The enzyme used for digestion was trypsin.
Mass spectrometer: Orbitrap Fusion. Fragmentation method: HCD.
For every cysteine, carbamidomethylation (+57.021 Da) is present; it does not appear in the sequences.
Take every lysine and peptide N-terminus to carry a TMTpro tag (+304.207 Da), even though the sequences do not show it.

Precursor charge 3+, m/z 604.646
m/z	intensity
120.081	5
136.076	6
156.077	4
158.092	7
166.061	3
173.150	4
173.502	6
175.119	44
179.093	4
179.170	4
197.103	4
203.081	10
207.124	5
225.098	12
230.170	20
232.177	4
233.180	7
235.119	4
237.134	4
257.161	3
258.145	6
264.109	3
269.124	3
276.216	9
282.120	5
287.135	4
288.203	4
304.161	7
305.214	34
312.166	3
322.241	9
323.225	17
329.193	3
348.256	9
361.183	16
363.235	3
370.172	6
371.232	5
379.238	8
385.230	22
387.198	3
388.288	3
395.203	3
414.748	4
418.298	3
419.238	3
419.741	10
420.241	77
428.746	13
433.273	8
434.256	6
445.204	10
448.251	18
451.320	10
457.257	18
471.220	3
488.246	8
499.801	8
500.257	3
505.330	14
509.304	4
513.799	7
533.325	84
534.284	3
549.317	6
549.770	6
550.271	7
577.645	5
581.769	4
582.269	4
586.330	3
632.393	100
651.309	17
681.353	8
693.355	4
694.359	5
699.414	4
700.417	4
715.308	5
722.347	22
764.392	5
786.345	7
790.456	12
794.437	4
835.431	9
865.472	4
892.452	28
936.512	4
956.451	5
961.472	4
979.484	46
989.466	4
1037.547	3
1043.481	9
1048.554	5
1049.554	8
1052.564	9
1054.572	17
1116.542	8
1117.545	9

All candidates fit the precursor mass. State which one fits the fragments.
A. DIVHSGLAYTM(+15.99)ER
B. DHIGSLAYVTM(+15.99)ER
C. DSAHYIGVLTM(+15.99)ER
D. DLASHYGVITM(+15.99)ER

DIVHSGLAYTM(+15.99)ER, labeled A. Compare the matched b and y ions: 14 for A, 4 for B, 5 for C and 6 for D.

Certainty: confident
Assignments: 175.12 -> y1, 304.16 -> y2, 715.31 -> y5, 786.35 -> y6, 956.45 -> y8, 1043.48 -> y9, 420.24 -> b1, 533.33 -> b2, 632.39 -> b3, 385.23 -> b4++, 428.75 -> b5++, 457.26 -> b6++, 513.80 -> b7++, 549.32 -> b8++, 158.09 -> y1-NH3, 287.14 -> y2-NH3, 387.20 -> y3-CH4SO, 488.25 -> y4-CH4SO, 651.31 -> y5-CH4SO, 722.35 -> y6-CH4SO, 835.43 -> y7-CH4SO, 892.45 -> y8-CH4SO, 979.48 -> y9-CH4SO, 1116.54 -> y10-CH4SO, 581.77 -> y10-H2O++, 419.74 -> b5-H2O++, 448.25 -> b6-H2O++, 505.33 -> a2, 197.10 -> internal HS-CO, 225.10 -> internal HS, 237.13 -> internal VH, 258.15 -> internal SGL, 264.11 -> internal HSG-H2O, 282.12 -> internal HSG, 395.20 -> internal HSGL, 136.08 -> immonium Y, 305.21 -> cleaved tag, 582.27 -> y10-H2O++ M+1, 1117.55 -> y10-CH4SO M+1